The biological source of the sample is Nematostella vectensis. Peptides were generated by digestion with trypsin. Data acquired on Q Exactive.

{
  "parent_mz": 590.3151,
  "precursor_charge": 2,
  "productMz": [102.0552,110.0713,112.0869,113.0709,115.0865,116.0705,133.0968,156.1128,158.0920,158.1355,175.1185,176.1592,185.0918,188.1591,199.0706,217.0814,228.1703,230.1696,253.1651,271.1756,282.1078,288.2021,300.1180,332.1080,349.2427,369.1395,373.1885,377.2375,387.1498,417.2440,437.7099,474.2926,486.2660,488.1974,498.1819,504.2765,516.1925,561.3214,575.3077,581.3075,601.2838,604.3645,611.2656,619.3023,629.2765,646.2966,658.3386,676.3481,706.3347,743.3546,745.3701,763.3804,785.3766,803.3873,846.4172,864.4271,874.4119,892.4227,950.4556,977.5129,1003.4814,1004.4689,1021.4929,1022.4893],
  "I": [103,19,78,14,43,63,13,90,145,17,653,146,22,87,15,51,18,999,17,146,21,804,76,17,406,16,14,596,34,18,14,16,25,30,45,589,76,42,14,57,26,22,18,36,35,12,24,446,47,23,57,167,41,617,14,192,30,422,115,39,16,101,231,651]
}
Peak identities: 102.0552 = E immonium; 112.0869 = R-NH3 immonium; 158.0920 = y1-NH3; 175.1185 = y1; 185.0918 = internal PS; 199.0706 = internal SE-H2O; 217.0814 = internal SE; 230.1696 = intact tag; 271.1756 = y2-NH3; 282.1078 = internal PSD-H2O; 288.2021 = y2; 300.1180 = internal PSD; 332.1080 = internal DSE; 349.2427 = a1; 377.2375 = b1; 387.1498 = internal PSDS; 417.2440 = y3; 474.2926 = b2; 486.2660 = y4-H2O; 504.2765 = y4; 516.1925 = internal PSDSE; 561.3214 = b3; 581.3075 = prec-H2O 2+; 619.3023 = y5; 629.2765 = internal PSDSEL; 658.3386 = b4-H2O; 676.3481 = b4; 706.3347 = y6; 745.3701 = b5-H2O; 763.3804 = b5; 785.3766 = y7-H2O; 803.3873 = y7; 864.4271 = a6; 874.4119 = b6-H2O; 892.4227 = b6
Candidates, best first:
  (+229.16)-FPSDSELR, high
Modifications: a TMT 6/10/11-plex tag on the N-terminus
Formula: C49[13C]4H83N12[15N]O17
Monoisotopic mass: 1178.6134 Da
Mass error: +1.9 ppm
Explained intensity: 79%
Protein match: VWFA domain-containing protein (NEMVEDRAFT_v1g207953, A7S7E3)
Protein positions: 5970-5977
Organism: Nematostella vectensis
Stretches of unproven order: none